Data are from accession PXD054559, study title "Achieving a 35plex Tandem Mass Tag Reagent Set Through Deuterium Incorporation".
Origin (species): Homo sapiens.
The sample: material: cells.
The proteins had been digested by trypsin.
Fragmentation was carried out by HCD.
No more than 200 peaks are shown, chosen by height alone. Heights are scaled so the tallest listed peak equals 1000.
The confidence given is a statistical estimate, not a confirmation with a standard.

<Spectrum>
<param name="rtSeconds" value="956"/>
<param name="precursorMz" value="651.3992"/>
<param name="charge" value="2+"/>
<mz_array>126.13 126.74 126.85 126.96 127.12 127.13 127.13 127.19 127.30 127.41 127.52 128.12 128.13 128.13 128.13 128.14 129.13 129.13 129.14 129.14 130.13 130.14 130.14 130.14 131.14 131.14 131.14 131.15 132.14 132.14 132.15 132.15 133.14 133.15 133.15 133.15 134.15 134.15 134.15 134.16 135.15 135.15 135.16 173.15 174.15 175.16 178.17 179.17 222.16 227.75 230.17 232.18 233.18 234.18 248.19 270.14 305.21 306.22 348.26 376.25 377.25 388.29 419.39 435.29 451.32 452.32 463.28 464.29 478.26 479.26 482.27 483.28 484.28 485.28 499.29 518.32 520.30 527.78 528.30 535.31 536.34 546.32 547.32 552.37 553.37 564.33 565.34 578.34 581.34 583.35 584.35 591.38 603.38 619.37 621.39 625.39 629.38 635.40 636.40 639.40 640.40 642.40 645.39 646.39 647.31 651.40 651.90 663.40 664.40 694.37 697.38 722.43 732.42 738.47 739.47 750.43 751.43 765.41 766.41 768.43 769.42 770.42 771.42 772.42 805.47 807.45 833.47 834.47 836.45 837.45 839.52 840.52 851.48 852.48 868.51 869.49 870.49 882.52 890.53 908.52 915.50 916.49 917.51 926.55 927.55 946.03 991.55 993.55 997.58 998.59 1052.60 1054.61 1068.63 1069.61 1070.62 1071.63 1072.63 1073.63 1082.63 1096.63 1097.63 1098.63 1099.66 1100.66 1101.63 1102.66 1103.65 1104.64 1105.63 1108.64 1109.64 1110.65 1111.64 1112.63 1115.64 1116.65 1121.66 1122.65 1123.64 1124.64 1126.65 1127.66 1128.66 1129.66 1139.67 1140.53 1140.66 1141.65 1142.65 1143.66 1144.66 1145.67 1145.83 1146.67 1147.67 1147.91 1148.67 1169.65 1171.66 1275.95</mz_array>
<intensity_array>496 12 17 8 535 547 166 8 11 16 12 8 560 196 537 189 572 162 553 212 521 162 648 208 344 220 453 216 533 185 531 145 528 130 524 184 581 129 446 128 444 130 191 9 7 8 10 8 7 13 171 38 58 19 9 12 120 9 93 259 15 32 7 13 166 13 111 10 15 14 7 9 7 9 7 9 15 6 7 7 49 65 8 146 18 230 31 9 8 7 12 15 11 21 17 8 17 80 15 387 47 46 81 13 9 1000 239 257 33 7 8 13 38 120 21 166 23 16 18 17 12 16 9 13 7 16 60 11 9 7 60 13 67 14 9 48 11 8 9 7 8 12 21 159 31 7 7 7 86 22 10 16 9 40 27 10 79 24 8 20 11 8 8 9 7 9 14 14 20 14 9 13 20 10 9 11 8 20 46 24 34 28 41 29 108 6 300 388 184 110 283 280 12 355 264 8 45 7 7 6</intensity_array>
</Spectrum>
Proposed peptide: [+304.2071]-ASTVSTK[+304.2071]
Conf.: 99%
Next best: none in contention
Share of listed intensity explained: 80%; Backbone bonds with an ion: 6 of 6; From protein: CLIP-associating protein 1 (CLASP1, Q7Z460); Organism: Homo sapiens; Precursor neutral mass: 1300.784 Da
Identified fragments: prec++ at 651.40; tag reporter at 130.14; tag reporter at 134.15; tag reporter at 129.13; tag reporter at 128.13; tag reporter at 129.14; tag reporter at 127.13; tag reporter at 128.13; tag reporter at 127.12; tag reporter at 132.14; tag reporter at 132.15; tag reporter at 133.14; tag reporter at 133.15; tag reporter at 130.13; tag reporter at 126.13; tag reporter at 131.14; tag reporter at 134.15; tag reporter at 135.15; y3+ at 639.40; tag reporter at 131.14; b1+ at 376.25; b4+ at 663.40; prec++ iso1 at 651.90; b3+ at 564.33; tag reporter at 131.14; tag reporter at 131.15; tag reporter at 129.14; tag reporter at 130.14; tag reporter at 128.13; tag reporter at 135.16; tag reporter at 128.14; tag reporter at 132.14; tag reporter at 133.15; b5+ at 750.43; tag reporter at 127.13; y1+ at 451.32; tag reporter at 130.14; tag reporter at 129.13; y6+ at 926.55; y2+ at 552.37; tag reporter at 132.15; tag reporter at 135.15; tag reporter at 133.15; tag reporter at 134.15; tag reporter at 134.16; intact tag at 305.21; y4+ at 738.47; b2+ at 463.28; a1+ at 348.26; b4-H2O+ at 645.39; a4+ at 635.40; b6+ at 851.48; b3-H2O+ at 546.32; y5+ at 839.52; b6-H2O+ at 833.47; a3+ at 536.34; y3+ iso1 at 640.40; prec-H2O++ at 642.40; b5-H2O+ at 732.42; b4+ iso1 at 664.40; b3+ iso1 at 565.34; y6+ iso1 at 927.55; b5+ iso1 at 751.43; y4+ iso1 at 739.47; y2+ iso1 at 553.37; y3-H2O+ at 621.39; a4+ iso1 at 636.40; b1+ iso1 at 377.25; b6+ iso1 at 852.48; a5+ at 722.43; a2+ at 435.29; b4-H2O+ iso1 at 646.39; y1+ iso1 at 452.32; y5+ iso1 at 840.52; b6-H2O+ iso1 at 834.47; b2+ iso1 at 464.29; intact tag iso1 at 306.22; tag reporter at 128.12; b3-H2O+ iso1 at 547.32